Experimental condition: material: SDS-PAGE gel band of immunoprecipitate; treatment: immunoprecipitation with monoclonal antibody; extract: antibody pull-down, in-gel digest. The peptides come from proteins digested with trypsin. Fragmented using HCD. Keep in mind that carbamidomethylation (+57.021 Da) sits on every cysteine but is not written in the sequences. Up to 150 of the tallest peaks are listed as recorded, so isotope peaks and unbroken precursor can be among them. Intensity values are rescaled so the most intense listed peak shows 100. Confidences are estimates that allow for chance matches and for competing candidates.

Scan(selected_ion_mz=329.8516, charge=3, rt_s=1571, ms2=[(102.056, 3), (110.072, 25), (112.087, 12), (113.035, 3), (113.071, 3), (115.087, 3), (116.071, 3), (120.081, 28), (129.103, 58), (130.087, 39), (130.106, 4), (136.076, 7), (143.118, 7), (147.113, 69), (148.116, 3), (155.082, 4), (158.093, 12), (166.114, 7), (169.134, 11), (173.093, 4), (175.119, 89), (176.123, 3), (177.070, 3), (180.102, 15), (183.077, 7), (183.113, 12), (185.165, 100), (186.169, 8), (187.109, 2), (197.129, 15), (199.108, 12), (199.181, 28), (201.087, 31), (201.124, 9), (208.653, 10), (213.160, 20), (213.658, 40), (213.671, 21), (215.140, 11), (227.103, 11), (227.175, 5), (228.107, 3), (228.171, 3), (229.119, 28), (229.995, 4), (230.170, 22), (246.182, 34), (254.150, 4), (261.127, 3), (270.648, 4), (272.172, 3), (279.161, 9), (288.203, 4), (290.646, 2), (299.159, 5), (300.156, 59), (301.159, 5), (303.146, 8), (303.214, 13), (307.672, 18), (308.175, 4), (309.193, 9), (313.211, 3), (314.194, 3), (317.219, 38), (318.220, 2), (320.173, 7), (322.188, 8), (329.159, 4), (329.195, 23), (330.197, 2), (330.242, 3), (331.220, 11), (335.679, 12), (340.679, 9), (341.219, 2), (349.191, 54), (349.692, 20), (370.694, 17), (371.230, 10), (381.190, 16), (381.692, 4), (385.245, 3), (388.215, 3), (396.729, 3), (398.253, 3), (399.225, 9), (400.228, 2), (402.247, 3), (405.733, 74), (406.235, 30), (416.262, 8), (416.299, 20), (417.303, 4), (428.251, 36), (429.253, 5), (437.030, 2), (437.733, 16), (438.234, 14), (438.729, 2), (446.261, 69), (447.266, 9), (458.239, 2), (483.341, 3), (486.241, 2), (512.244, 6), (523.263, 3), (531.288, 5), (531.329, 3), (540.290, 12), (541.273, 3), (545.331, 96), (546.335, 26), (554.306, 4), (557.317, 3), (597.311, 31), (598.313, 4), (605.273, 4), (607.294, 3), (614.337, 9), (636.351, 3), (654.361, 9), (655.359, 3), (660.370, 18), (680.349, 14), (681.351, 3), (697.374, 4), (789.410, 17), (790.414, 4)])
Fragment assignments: 175.119 (y1+ +R) | 166.114 (y2++ +R) | 557.317 (y4+ +PE) | 279.161 (y4++) | 614.337 (y5+ +G) | 307.672 (y5++) | 381.190 (y6++ +M[Oxidation]) | 437.733 (y7++ +L) | 227.175 (b2+ +IL) | 158.093 (y1-NH3+) | 313.211 (y2-H2O+) | 314.194 (y2-NH3+) | 540.290 (y4-NH3+) | 270.648 (y4-NH3++) | 597.311 (y5-NH3+) | 299.159 (y5-NH3++) | 697.374 (y6-CH4SO+) | 349.191 (y6-CH4SO++) | 405.733 (y7-CH4SO++) | 199.181 (a2+) | 102.056 (immonium E) | 112.087 (immonium R-NH3) | 176.123 (y1+ isotope) | 308.175 (y5++ isotope) | 349.692 (y6-CH4SO++ isotope) | 381.692 (y6++ isotope) | 406.235 (y7-CH4SO++ isotope) | 438.234 (y7++ isotope) | 598.313 (y5-NH3+ isotope)
Sequence: ILM[Oxidation]GPERR
How sure: 99%
Modifications: oxidation on M3
Chemical formula: C41H74N14O12S
Calculated mass: 986.5331 Da
Mass error: -0.2 ppm
Intensity explained: 27%
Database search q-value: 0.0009
Precursor neutral mass: 986.533 Da